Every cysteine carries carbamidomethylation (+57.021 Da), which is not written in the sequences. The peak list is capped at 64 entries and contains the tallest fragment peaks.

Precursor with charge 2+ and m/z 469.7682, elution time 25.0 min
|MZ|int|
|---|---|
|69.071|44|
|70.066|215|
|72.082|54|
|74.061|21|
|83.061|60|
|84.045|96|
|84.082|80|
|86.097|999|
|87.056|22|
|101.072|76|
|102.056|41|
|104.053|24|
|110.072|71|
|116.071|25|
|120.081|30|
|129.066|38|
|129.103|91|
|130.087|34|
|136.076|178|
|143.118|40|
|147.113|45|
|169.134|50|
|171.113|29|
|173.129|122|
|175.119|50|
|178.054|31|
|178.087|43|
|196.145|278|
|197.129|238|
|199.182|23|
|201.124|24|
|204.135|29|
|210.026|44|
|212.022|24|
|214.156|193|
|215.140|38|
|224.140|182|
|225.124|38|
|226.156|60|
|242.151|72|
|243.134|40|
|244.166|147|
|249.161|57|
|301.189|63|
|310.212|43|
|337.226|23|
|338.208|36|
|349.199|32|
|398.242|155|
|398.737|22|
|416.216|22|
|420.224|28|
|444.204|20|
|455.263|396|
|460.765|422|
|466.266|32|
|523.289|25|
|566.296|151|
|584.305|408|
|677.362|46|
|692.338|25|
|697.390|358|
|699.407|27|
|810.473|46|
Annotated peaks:
- 147.113: y1 +K
- 244.166: y2 +P
- 301.189: y3 +G
- 398.242: y4 +P
- 455.263: y5 +G
- 584.305: y6 +E
- 697.390: y7 +I
- 349.199: y7(2+)
- 810.473: y8 +L
- 242.151: b2 +QL
- 129.103: y1-H2O
- 130.087: y1-NH3
- 226.156: y2-H2O
- 566.296: y6-H2O
- 224.140: b2-H2O
- 225.124: b2-NH3
- 337.226: b3-H2O
- 338.208: b3-NH3
- 466.266: b4-H2O
- 523.289: b5-H2O
- 677.362: b7-H2O
- 101.072: a1
- 214.156: a2
- 460.765: precursor-H2O(2+)
- 215.140: int. IE-CO
- 243.134: int. IE
- 70.066: Imm-P
- 84.045: Imm-E-H2O
- 84.082: Imm-K-NH3
- 86.097: Imm-L/I
- 102.056: Imm-E
Peptide: QLIEGPGPK (99%)
Precursor error: -1.5 ppm
Cleavages seen: 8 of 8
Order taken from the database: none

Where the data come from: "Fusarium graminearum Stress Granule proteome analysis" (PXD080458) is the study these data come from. Sample origin: Fusarium graminearum. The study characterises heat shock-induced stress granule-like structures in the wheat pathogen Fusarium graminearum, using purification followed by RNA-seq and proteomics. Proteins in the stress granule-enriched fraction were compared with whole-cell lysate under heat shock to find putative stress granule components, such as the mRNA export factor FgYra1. Proteolysis was carried out with trypsin. MS used: Q Exactive.